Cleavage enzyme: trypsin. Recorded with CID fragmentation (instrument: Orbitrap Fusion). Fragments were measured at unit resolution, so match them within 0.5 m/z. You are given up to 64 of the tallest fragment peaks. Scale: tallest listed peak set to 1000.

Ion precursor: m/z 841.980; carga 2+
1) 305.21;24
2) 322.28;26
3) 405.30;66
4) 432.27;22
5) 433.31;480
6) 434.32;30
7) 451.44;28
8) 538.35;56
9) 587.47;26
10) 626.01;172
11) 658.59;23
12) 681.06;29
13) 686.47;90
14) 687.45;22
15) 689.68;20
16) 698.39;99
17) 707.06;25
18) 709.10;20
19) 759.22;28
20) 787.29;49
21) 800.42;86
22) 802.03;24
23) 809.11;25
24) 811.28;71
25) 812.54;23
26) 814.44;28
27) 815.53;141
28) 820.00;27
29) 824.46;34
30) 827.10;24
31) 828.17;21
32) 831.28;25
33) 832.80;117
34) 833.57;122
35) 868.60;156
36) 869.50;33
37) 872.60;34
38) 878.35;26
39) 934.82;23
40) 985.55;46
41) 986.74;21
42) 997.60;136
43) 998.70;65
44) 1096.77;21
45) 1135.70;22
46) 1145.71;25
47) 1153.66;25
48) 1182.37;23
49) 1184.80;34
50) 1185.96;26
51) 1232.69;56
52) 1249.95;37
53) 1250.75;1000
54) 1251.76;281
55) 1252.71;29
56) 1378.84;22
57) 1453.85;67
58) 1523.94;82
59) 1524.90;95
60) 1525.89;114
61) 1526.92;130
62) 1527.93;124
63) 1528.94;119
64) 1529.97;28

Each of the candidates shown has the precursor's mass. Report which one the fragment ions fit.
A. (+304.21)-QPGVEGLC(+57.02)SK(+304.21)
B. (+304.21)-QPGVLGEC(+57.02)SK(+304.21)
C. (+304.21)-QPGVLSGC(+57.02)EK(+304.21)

(+304.21)-QPGVEGLC(+57.02)SK(+304.21), choice A. Count the b and y ions that match: 18 for A, 15 for B and 10 for C.

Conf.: high
Peak identities: 1250.75 -> y9; 433.31 -> b1; 1251.76 -> y9 13C; 626.01 -> y9++; 868.60 -> y5; 815.53 -> b5; 997.60 -> y6; 832.80 -> precursor-H2O++; 698.39 -> y3; 686.47 -> b4; 405.30 -> a1; 998.70 -> y6 13C; 538.35 -> y2; 985.55 -> b7; 872.60 -> b6; 869.50 -> y5 13C; 451.44 -> y1; 587.47 -> b3; 1153.66 -> y8; 1145.71 -> b8; 658.59 -> a4; 1135.70 -> y8-H2O; 687.45 -> b4 13C; 1096.77 -> y7; 986.74 -> b7 13C